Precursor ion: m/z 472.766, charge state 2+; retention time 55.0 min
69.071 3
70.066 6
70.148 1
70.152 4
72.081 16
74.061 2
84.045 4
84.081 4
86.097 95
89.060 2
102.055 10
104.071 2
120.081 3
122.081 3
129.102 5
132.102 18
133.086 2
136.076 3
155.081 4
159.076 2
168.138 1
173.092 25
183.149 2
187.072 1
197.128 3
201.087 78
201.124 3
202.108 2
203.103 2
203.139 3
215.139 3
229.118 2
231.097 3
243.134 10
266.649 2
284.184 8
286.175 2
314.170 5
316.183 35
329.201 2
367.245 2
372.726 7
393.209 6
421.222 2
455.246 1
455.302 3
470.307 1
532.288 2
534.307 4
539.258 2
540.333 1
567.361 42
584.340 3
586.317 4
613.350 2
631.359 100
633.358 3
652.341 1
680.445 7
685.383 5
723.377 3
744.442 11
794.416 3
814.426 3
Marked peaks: {"421.222": "y3", "534.307": "y4", "631.359": "y5", "316.183": "y5(2+)", "744.442": "y6", "372.726": "y6(2+)", "201.087": "b2", "314.170": "b3", "201.124": "y2-CH4SO", "470.307": "y4-CH4SO", "567.361": "y5-CH4SO", "284.184": "y5-CH4SO(2+)", "680.445": "y6-CH4SO", "393.209": "b4-H2O", "173.092": "a2", "286.175": "a3", "215.139": "int. EI-CO", "243.134": "int. EI", "367.245": "int. PLR", "70.066": "immonium P", "72.081": "immonium V", "84.045": "immonium E-H2O", "86.097": "immonium L/I", "102.055": "immonium E"}
Best candidate: AEIPLRM[+15.9949]V, 0.99
Modified residues: oxidation on M7 | Theoretical neutral mass: 943.5161 Da | Intensity explained: 81% | Bonds covered: 4 of 7 | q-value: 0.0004 | Source protein: Kinesin-like protein KIF2C (KIF2C, Q99661) | Residues: 158-165

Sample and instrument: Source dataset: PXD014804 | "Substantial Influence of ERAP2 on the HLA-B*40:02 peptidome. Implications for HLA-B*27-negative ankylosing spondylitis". The sample is from Homo sapiens. Sample details: strain: HMy2.C1R transfected with HLA-B*40:02; material: B lymphoblastoid cells; extract: HLA class I-bound peptides (W6/32 immunoaffinity, acid elution). Proteolytic digestion was not part of the sample preparation. Recorded with HCD fragmentation (instrument: Q Exactive).